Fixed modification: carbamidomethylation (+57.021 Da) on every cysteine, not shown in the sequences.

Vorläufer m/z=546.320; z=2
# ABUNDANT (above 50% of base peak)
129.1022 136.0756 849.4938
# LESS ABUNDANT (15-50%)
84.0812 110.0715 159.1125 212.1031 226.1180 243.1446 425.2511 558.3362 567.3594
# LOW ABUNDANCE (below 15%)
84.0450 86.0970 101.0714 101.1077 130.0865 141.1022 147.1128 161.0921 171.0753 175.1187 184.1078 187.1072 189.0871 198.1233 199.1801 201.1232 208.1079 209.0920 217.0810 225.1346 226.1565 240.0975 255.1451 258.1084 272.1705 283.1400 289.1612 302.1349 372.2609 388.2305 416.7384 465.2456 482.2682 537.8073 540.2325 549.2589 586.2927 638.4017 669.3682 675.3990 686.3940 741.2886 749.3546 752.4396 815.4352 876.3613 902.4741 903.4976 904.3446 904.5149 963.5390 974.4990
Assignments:
84.0812 immonium K-NH3
101.1077 a1
175.1187 y1
225.1346 b2-H2O
226.1180 b2-NH3
243.1446 b2
255.1451 y2-NH3
272.1705 y2
283.1400 PNA internal
416.7384 y8-NH3(2+)
425.2511 y8(2+)
482.2682 y9(2+)
537.8073 precursor-NH3(2+)
567.3594 y5
638.4017 y6
752.4396 y7
849.4938 y8
963.5390 y9
Peptide: KNPNAPVVPR
Match probability: 99%
Modified residues: none
Monoisotopic mass: 1090.6247 Da
Explained intensity: 41%
Backbone bonds with an ion: 7 of 9
Organism: Nasonia vitripennis
Neutral mass: 1090.625 Da

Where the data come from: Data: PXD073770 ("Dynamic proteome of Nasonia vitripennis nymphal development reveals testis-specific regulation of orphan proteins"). The sample material stems from Nasonia vitripennis. The protease used was trypsin. The spectra were recorded on Q Exactive HF.